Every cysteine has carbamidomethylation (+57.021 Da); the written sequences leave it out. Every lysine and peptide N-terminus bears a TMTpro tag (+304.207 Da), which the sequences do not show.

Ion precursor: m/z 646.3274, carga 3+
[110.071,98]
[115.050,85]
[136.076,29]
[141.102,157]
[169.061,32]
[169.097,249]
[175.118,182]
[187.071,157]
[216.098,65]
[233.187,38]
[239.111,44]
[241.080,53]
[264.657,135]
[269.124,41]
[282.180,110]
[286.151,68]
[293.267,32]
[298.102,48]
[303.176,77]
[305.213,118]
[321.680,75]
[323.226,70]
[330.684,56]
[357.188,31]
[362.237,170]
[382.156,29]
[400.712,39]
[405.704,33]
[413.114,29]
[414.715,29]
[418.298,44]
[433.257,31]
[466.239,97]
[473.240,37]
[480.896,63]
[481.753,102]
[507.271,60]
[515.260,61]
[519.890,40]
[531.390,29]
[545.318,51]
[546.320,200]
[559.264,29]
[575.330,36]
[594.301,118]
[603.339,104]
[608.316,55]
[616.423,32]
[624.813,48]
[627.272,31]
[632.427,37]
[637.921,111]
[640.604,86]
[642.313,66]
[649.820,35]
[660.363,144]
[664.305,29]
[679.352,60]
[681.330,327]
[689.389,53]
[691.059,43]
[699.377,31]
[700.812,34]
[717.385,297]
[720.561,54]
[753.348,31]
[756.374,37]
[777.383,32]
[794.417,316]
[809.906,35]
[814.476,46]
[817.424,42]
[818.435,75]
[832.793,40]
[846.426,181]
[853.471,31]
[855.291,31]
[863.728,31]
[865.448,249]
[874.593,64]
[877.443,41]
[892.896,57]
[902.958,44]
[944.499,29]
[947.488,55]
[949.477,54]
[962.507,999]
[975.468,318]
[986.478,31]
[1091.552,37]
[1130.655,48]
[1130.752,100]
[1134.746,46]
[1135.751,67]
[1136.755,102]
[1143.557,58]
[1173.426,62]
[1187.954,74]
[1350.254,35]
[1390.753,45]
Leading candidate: GPSGGGEEPALSQYQR
Match probability: 99%
Share of listed intensity explained: 62%
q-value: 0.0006
Precursor neutral mass: 1935.960 Da
Residues the ladder does not order: P2-S3
Ion assignments:
int. GG	115.050
immonium Y	136.076
int. PA-28	141.102
int. GE-18	169.061
int. PA	169.097
y1	175.118
int. GE	187.071
int. SQ	216.098
int. PAL	282.180
y2-17	286.151
y2	303.176
intact tag	305.213
b1	362.237
y3	466.239
y8-17(2+)	473.240
y8(2+)	481.753
b3	546.320
y4	594.301
b4	603.339
b5	660.363
y5-17	664.305
y5	681.330
a6	689.389
b6-18	699.377
b6	717.385
y6-17	777.383
y6	794.417
a7	818.435
b7	846.426
y7	865.448
y8-18	944.499
y8	962.507
b8	975.468
y9	1091.552
b10	1143.557

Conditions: Sample from Homo sapiens. Conditions of this sample: run type: fraction series; material: spinal cord tissue; extract: high-pH reversed-phase peptide fraction; fraction: 43. Proteolysis was carried out with trypsin. Instrument = Orbitrap Astral; fragmentation = HCD.